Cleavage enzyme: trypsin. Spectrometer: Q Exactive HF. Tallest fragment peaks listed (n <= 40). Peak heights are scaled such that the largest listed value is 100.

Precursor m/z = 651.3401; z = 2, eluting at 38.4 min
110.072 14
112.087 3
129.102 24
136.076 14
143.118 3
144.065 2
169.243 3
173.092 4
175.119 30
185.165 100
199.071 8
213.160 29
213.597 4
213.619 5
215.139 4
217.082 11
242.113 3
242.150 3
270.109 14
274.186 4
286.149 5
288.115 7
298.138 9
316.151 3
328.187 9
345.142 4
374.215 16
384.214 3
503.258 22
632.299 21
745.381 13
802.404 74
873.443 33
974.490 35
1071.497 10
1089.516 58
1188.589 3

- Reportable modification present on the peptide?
  None.

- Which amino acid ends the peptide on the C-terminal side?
  That is arginine (R).

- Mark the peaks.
  112.087 immonium R-NH3; 173.092 internal TA; 175.119 y(1); 185.165 a(2); 199.071 internal DT-H2O; 213.160 b(2); 217.082 internal DT; 242.150 internal AGL; 286.149 y(2)-NH3; 298.138 internal VDT-H2O; 316.151 internal VDT; 328.187 b(3); 345.142 internal DTAG; 374.215 y(3); 503.258 y(4); 632.299 y(5); 745.381 y(6); 802.404 y(7); 873.443 y(8); 974.490 y(9); 1071.497 y(10)-H2O; 1089.516 y(10); 1188.589 y(11)

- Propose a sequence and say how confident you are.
  LVDTAGLEEAQR
Estimated probability: 0.99

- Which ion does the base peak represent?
  The identity of the m/z 185.165 peak is a(2): the first 2 residues (LV), charge 1+, minus CO.